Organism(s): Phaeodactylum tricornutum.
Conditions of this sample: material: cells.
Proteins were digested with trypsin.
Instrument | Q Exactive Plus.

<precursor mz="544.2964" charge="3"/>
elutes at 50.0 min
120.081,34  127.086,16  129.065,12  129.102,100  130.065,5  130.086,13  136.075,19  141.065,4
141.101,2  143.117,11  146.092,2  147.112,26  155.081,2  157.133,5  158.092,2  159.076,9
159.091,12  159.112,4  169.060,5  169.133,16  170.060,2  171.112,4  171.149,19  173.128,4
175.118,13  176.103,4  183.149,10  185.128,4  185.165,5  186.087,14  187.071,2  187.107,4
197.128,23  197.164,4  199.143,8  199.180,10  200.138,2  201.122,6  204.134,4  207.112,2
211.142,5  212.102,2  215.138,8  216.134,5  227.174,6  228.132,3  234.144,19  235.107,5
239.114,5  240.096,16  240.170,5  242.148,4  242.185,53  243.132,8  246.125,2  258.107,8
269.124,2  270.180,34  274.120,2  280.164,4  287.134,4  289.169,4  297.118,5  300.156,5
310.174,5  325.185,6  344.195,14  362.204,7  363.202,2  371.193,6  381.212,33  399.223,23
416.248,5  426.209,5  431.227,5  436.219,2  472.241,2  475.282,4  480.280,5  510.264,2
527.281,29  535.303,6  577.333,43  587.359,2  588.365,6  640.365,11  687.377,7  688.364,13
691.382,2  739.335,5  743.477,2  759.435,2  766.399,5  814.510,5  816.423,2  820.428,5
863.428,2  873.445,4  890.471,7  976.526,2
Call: [Carbamidomethyl]-VLEQLTGQQPVFSK
ID confidence: more likely than not, 75%
Next best: another sequence or form (less likely, 25%)
Measured neutral mass: 1629.867 Da
Assigned peaks: 120.08 imm(F), 129.10 a1, 130.09 y1-NH3, 141.07 int TG-H2O, 147.11 y1, 158.09 int GQ-CO, 159.08 int TG, 169.13 int PV-CO, 186.09 int GQ, 197.13 int PV, 207.11 int FS-CO, 215.14 int LT, 216.13 y2-H2O, 234.14 y2, 235.11 int FS, 240.10 int EQ-H2O, 242.15 int QL, 242.19 a2, 243.13 int LE, 258.11 int EQ, 269.12 int TGQ-H2O, 270.18 b2, 280.16 y5-H2O²⁺, 287.13 int TGQ, 289.17 y5²⁺, 325.19 int QPV, 344.20 y6-H2O²⁺, 363.20 y3-H2O, 371.19 int LEQ, 381.21 y3, 399.22 b3, 431.23 int PVFS, 472.24 int EQLT, 480.28 y4, 527.28 b4, 577.33 y5, 640.37 b5, 687.38 y6-H2O, 688.36 y6-NH3, 816.42 y7-NH3, 873.45 y8-NH3, 890.47 y8